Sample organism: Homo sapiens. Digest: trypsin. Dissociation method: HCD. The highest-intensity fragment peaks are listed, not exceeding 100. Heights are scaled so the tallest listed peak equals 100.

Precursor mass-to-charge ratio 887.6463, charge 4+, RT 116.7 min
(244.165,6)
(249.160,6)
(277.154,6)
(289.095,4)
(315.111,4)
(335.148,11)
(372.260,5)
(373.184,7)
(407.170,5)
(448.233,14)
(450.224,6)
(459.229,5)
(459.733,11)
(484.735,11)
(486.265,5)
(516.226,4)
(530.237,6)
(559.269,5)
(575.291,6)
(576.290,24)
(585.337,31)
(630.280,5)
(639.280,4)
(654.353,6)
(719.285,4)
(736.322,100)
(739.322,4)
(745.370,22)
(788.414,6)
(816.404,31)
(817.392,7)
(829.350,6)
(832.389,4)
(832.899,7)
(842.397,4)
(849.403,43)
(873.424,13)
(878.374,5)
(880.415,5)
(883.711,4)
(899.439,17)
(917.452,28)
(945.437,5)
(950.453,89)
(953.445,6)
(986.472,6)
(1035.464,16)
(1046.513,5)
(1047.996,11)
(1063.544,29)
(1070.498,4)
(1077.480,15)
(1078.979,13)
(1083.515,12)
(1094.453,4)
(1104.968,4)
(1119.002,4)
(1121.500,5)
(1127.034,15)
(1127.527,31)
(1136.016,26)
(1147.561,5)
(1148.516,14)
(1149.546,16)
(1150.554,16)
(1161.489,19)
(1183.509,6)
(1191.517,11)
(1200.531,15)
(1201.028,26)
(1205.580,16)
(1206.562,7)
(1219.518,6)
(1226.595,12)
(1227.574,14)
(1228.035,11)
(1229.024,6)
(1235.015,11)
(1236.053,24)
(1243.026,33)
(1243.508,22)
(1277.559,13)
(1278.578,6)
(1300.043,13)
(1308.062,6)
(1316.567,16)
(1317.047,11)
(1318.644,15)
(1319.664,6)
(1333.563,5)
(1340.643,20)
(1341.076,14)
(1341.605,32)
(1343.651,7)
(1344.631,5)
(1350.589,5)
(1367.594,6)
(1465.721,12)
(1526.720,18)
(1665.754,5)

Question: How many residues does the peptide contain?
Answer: Number of residues: 28.

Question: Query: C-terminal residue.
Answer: R, that is, arginine.

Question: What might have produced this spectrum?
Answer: IRDTVC[Carbamidomethyl]ATC[Carbamidomethyl]AENSYNEHWNYLTIC[Carbamidomethyl]QLC[Carbamidomethyl]R (prob. 0.99)

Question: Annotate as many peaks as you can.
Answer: {"y5": 736.32, "y7": 950.45, "y6": 849.40, "b20²⁺": 1243.03, "b7": 816.40, "b5": 585.34, "y8": 1063.54, "b8": 917.45, "y18²⁺ isotope": 1201.03, "y17²⁺": 1136.02, "y19²⁺": 1236.05, "y4": 576.29, "b6": 745.37, "y10": 1340.64, "b19²⁺": 1161.49, "y11": 1526.72, "b8-H2O": 899.44, "y15²⁺": 1035.46, "b9": 1077.48, "y18²⁺": 1200.53, "b10": 1148.52, "b22-H2O²⁺": 1341.08, "y3": 448.23, "b11": 1277.56, "y16²⁺": 1078.98, "y9": 1226.60, "y2": 335.15, "y18-H2O²⁺": 1191.52, "b6²⁺": 373.18, "b8-H2O²⁺": 450.22, "internal-YL": 277.15, "internal-YL-CO": 249.16, "b9-H2O²⁺": 530.24, "b8²⁺": 459.23, "b15²⁺": 878.37, "b11-H2O²⁺": 630.28, "y4-NH3": 559.27, "b4": 486.27, "y8-NH3": 1046.51, "y14-NH3²⁺": 945.44, "y12²⁺": 832.39, "internal-C[Carbamidomethyl]Q": 289.10, "b11²⁺": 639.28, "y5-NH3": 719.29}

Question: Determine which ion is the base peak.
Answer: Ion: y5. m/z: 736.322. Corresponds to the last 5 residues (CQLCR), charge 1+.

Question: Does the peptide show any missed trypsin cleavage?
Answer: The enzyme failed to cut after R2, giving a count of 1.

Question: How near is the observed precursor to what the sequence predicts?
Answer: The error is +0.7 ppm relative to the theoretical m/z of 887.6457.

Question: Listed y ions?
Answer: y2, y3, y4, y5, y6, y7, y8, y9, y10, y11, y12, y15, y16, y17, y18 and y19.